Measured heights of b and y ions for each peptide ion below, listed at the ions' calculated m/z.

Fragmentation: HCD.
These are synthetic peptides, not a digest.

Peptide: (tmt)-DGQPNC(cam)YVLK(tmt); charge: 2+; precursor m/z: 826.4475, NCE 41
345.197	500 (b1)
376.276	770 (y1)
402.219	400 (b2)
489.360	600 (y2)
530.277	1000 (b3)
588.428	270 (y3)
627.330	50 (b4)
741.373	170 (b5)
751.492	180 (y4)
901.404	260 (b6)
911.522	130 (y5)
1025.565	100 (y6)
1064.467	260 (b7)
1122.618	360 (y7)
1163.535	180 (b8)
1276.619	60 (b9)
1307.698	60 (y9)

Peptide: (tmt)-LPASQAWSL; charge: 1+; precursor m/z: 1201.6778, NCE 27
343.254	680 (b1)
405.213	10 (y3)
440.307	40 (b2)
511.344	220 (b3)
598.376	210 (b4)
604.309	20 (y5)
691.341	10 (y6)
726.435	450 (b5)
797.472	790 (b6)
859.431	1000 (y8)
983.551	670 (b7)
1070.583	380 (b8)

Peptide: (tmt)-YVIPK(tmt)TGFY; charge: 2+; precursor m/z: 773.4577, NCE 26
393.234	210 (b1)
471.268	20 (y6++)
492.302	330 (b2)
530.352	100 (b5++)
580.876	110 (b6++)
605.386	580 (b3)
609.387	110 (b7++)
682.921	410 (b8++)
844.477	30 (y5)
941.529	1000 (y6)
1054.613	300 (y7)
1153.682	250 (y8)